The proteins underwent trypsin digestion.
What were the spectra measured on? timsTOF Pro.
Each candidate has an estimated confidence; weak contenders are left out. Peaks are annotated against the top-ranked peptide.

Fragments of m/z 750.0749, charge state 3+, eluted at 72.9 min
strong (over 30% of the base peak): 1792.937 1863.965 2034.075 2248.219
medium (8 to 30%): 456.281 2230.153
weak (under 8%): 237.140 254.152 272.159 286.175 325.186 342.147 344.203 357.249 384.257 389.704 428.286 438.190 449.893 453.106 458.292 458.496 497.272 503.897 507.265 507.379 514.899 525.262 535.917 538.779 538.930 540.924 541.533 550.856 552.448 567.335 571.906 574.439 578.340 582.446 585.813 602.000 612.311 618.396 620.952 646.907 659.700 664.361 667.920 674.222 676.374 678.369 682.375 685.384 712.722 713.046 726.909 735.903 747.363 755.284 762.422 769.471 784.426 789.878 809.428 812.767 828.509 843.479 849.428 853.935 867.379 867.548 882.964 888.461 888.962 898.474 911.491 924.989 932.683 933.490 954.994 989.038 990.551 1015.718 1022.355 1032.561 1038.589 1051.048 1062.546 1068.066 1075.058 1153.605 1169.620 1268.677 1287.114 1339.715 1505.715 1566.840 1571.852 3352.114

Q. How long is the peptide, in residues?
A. Peptide length = 22 residues.

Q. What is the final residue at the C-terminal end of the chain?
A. It is arginine (R).

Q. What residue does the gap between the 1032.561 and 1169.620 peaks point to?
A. Spacing 137.059 -> histidine (H), residue mass 137.059.

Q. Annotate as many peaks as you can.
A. 254.152 [b_3-18], 272.159 [b_3], 428.286 [a_5], 456.281 [b_5], 507.265 [y_5], 525.262 [internal-PENIA], 664.361 [b_7-18], 682.375 [b_7], 726.909 [y_14^2], 888.461 [y_17-17^2], 989.038 [y_19^2], 1032.561 [y_10], 1068.066 [y_21^2], 1169.620 [y_11], 1268.677 [y_12], 1339.715 [y_13], 1566.840 [y_15], 1571.852 [b_15], 1792.937 [y_17], 1863.965 [y_18], 2034.075 [y_20], 2248.219 [p]

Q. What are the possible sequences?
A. LTGLAPENIAVHNQLIGGAFGR - 99%

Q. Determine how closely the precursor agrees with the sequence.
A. Expected m/z 750.0781; deviation -4.2 ppm.

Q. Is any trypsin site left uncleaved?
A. None.

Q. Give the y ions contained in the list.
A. y5, y10, y11, y12, y13, y14, y15, y17, y18, y19, y20 and y21.